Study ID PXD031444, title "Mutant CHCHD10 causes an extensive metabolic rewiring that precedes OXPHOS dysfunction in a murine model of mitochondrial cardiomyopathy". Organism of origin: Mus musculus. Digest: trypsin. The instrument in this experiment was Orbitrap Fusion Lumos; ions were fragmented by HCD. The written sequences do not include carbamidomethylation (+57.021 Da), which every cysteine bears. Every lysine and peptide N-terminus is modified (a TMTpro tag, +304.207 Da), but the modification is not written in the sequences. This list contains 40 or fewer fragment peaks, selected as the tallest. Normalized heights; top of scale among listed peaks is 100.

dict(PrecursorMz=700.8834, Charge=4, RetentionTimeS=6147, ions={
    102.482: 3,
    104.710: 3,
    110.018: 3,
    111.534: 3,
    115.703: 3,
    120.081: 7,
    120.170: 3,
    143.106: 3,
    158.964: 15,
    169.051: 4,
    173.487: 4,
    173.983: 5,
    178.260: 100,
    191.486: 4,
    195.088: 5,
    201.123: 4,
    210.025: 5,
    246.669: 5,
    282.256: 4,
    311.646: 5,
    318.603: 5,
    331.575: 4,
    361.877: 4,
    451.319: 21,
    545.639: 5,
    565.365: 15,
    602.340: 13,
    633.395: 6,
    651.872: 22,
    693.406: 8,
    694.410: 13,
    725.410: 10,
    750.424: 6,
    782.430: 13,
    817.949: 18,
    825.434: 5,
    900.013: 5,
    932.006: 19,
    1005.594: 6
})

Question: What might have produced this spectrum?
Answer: M[+15.9949]KGFDVFNALDLMENK
Est. probability: 90%

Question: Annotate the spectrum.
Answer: 120.08 immonium F | 451.32 y(1) | 565.37 y(2) | 602.34 b(5)^2+ | 651.87 b(6)^2+ | 694.41 y(3) | 725.41 b(7)^2+ | 782.43 b(8)^2+ | 817.95 b(9)^2+ | 932.01 b(11)^2+

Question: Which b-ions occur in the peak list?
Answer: b5, b6, b7, b8, b9 and b11.